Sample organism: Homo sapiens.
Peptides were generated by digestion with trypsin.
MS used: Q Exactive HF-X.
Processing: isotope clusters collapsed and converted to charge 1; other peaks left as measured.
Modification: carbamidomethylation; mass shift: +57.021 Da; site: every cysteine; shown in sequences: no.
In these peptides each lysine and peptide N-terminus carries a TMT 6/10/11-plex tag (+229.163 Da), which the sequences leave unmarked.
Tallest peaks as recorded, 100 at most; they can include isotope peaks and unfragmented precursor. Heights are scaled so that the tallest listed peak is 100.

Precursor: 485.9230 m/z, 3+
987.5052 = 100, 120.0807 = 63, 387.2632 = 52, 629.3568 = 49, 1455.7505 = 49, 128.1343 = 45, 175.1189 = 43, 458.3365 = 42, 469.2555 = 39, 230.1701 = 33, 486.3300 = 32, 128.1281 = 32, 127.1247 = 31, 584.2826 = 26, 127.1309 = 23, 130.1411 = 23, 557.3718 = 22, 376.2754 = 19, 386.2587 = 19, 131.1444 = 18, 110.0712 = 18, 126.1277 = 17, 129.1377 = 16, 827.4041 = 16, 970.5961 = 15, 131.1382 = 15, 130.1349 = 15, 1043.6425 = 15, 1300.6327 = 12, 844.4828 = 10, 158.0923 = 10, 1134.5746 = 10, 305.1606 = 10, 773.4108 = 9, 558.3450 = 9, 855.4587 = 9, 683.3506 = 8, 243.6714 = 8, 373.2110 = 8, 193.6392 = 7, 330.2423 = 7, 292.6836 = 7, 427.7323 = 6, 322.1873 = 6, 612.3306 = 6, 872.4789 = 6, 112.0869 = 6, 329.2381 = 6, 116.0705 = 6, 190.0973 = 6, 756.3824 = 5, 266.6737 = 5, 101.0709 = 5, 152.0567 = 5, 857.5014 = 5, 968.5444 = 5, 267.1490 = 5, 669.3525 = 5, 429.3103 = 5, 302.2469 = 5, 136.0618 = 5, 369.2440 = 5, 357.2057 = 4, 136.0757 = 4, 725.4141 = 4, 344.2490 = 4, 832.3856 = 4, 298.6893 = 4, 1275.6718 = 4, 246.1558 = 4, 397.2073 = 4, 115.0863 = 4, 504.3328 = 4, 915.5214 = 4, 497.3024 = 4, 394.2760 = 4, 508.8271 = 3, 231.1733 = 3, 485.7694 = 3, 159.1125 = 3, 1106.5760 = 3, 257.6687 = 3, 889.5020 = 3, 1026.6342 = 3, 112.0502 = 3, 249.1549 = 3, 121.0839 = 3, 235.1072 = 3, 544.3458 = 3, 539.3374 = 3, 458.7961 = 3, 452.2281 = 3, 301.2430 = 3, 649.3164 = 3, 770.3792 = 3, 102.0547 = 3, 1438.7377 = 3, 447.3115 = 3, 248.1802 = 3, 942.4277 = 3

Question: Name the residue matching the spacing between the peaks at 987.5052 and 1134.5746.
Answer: The observed gap, 147.0694, agrees with the residue mass of phenylalanine (F), 147.0684.

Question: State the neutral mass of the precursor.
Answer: From (m/z − 1.00728) × 3 we get 1454.747 Da.

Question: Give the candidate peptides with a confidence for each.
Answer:
#1 RQDGSVDFFR (secure)

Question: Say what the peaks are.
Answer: imm. Q 101.0709; imm. R-NH3 112.0869; imm. F 120.0807; imm. F iso1 121.0839; reporter ion 126.1277; reporter ion 127.1247; reporter ion 127.1309; reporter ion 128.1281; reporter ion 128.1343; reporter ion 129.1377; reporter ion 130.1349; reporter ion 130.1411; reporter ion 131.1382; reporter ion 131.1444; y1-NH3 158.0923; y1 175.1189; b1^2 193.6392; intact tag 230.1701; intact tag iso1 231.1733; b2-NH3^2 249.1549; b2^2 257.6687; y2-NH3 305.1606; y2 322.1873; y3-NH3 452.2281; y3 469.2555; b2-NH3 497.3024; y4 584.2826; b3-NH3 612.3306; b3 629.3568; b4-NH3 669.3525; y5 683.3506; b5-NH3 756.3824; y6 770.3792; b5 773.4108; y7 827.4041; a6 844.4828; b6-NH3 855.4587; b6 872.4789; y8 942.4277; b7 987.5052; a8 1106.5760; b8 1134.5746; precursor 1455.7505

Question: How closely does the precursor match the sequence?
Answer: Calc. m/z 485.9229, error +0.2 ppm.

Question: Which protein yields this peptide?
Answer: Ficolin-3 (FCN3, O75636), residues 136 to 145.